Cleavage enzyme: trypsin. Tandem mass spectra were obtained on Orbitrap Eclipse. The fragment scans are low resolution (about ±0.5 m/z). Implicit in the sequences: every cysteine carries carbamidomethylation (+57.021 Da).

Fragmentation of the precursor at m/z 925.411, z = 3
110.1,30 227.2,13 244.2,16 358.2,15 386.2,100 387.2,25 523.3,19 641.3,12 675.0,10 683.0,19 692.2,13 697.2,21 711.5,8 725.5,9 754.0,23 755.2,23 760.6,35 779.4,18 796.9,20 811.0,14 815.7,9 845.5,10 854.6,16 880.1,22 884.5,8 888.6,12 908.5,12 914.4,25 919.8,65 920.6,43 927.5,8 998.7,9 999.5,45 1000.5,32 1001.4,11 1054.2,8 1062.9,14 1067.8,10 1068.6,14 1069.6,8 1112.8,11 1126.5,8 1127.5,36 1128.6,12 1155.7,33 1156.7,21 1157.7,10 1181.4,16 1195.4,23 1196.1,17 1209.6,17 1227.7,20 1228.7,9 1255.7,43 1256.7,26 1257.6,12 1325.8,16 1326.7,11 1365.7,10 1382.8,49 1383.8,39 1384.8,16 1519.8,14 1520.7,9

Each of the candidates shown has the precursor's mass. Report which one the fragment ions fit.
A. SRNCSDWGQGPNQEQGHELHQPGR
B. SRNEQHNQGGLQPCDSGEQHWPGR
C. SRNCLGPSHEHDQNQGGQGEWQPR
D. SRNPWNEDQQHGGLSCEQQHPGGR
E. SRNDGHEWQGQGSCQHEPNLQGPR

D fits best. Totals of matched b and y ions: 3 for A, 3 for B, 6 for C, 28 for D and 4 for E.

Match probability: 0.99
Marked peaks: imm(H) = 110.1, b2-NH3 = 227.2, b2 = 244.2, b3 = 358.2, y4 = 386.2, y4 M+1 = 387.2, y5 = 523.3, b5 = 641.3, y13-H2O²⁺ = 683.0, y13²⁺ = 692.2, b11²⁺ = 697.2, b12²⁺ = 725.5, b13²⁺ = 754.0, y14²⁺ = 760.6, y7 = 779.4, b7 = 884.5, y16²⁺ = 888.6, y8 = 908.5, prec-H2O³⁺ = 919.8, b17²⁺ = 998.7, b8 = 999.5, b8 M+1 = 1000.5, b18²⁺ = 1062.9, y19²⁺ = 1067.8, y9 = 1068.6, y9 M+1 = 1069.6, b19²⁺ = 1126.5, b9 = 1127.5, b9 M+1 = 1128.6, y10 = 1155.7, y10 M+1 = 1156.7, b20²⁺ = 1195.4, a10 = 1227.7, b10 = 1255.7, b10 M+1 = 1256.7, y12 = 1325.8, y12 M+1 = 1326.7, y13 = 1382.8, y13 M+1 = 1383.8, y14 = 1519.8, y14 M+1 = 1520.7